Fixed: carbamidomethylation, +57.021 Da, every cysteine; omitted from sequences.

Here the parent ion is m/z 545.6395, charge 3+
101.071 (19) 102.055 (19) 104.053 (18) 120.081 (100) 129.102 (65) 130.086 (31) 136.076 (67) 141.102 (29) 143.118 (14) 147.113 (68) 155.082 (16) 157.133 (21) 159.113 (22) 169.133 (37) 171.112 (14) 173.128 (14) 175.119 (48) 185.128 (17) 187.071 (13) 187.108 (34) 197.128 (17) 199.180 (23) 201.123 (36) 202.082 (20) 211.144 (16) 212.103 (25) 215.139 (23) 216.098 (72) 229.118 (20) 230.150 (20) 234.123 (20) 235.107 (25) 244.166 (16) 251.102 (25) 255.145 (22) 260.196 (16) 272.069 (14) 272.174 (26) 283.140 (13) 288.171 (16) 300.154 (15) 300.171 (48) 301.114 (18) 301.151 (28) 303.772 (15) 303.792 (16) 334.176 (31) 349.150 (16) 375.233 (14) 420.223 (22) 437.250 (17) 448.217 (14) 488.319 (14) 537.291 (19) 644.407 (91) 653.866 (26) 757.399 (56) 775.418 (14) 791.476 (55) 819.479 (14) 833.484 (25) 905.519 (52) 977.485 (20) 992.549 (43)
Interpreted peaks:
y1: 175.119
y6: 757.399
y11 2+: 653.866
b2: 216.098
Peptide call: TNLPPNKIPWDALR
Probability correct: 90%
Modifications: none | Theoretical neutral mass: 1633.8940 Da | Precursor error: +1.6 ppm | Cleavages seen: 4 of 13 | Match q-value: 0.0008 | Neutral mass: 1633.897 Da

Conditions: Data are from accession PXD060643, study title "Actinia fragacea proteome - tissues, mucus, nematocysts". The sample comes from Actinia fragacea. The sample: material: nematocysts; extract: SDT buffer protein extract, trypsin digest. Enzyme: trypsin. The instrument was Q Exactive HF.